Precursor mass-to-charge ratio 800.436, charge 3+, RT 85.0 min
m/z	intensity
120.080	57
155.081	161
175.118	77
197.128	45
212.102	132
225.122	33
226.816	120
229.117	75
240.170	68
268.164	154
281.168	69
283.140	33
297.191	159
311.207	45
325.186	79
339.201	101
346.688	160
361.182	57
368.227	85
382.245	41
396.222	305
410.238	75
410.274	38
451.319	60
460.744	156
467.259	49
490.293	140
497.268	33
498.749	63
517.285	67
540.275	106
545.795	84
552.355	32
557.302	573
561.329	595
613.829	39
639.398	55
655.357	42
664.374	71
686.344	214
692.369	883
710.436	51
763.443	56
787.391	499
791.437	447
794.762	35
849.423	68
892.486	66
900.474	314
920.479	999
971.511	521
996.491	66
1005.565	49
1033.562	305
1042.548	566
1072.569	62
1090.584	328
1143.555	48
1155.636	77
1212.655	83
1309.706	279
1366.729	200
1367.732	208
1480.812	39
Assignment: [TMTpro]-GQAMVEIGPGLAALTEPVGER [99%]
Modified residues: a TMTpro tag on the N-terminus; Formula: C98[13C]7H176N26[15N]2O33S; Monoisotopic mass: 2398.2851 Da; Bonds covered: 17 of 20; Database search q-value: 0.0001; Order not fixed by the main ion series: G1-Q2, P17-V18, G19-E20
Peak labels: 175.118 y1, 361.182 y3, 557.302 y5, 686.344 y6, 787.391 y7, 900.474 y8, 971.511 y9, 1042.548 y10, 1155.636 y11, 1212.655 y12, 1309.706 y13, 655.357 y13^2+, 1366.729 y14, 490.293 b2, 561.329 b3, 692.369 b4, 791.437 b5, 920.479 b6, 1033.562 b7, 1090.584 b8, 540.275 y5-17, 1072.569 b8-18, 664.374 a4, 763.443 a5, 892.486 a6, 1005.565 a7, 794.762 precursor-17^3+, 155.081 int(GP), 197.128 int(PV), 212.102 int(GPG), 229.117 int(VE), 268.164 int(IGP), 325.186 int(IGPG), 339.201 int(PGLA), 410.238 int(PGLAA), 1367.732 y14 13C

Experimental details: Digest: trypsin. The experiment used Orbitrap Fusion Lumos as its mass spectrometer.